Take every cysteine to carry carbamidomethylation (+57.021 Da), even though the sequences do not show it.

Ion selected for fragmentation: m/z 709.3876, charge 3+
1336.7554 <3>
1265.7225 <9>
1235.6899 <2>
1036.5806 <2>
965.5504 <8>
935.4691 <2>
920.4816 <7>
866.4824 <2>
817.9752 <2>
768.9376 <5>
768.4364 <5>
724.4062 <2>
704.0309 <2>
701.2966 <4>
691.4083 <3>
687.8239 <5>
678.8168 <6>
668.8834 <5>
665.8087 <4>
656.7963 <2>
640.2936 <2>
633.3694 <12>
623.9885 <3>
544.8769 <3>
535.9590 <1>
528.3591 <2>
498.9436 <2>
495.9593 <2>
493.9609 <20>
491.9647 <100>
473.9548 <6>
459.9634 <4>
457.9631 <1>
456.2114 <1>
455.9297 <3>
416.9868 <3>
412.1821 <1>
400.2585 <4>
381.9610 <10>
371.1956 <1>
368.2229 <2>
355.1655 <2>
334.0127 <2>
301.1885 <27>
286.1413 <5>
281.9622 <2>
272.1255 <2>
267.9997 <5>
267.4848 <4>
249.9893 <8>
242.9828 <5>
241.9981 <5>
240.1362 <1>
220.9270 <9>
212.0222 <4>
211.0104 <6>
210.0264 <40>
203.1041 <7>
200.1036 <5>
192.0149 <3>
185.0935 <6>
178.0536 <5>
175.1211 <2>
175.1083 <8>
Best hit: TTTSTVAQAPAQDNVLKVPGK - 90%
Modified residues: none
Molecular formula: C91H156N26O32
Precursor mass error: +1.4 ppm
Neutral mass: 2125.141 Da
Stretches of unproven order: T3-T5, A7-Q8, P10-L16, P19-K21
Peak labels:
* 175.1083 = a2
* 185.0935 = b2-H2O
* 203.1041 = b2
* 240.1362 = internal APA
* 286.1413 = b3-H2O
* 301.1885 = y3
* 400.2585 = y4
* 528.3591 = y5
* 633.3694 = y12^2
* 668.8834 = y13^2
* 724.4062 = y14-NH3^2
* 768.4364 = y15^2
* 768.9376 = y15^2+i
* 817.9752 = y16^2
* 1265.7225 = y12
* 1336.7554 = y13

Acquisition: Proteins were digested with trypsin. Spectra from Q Exactive.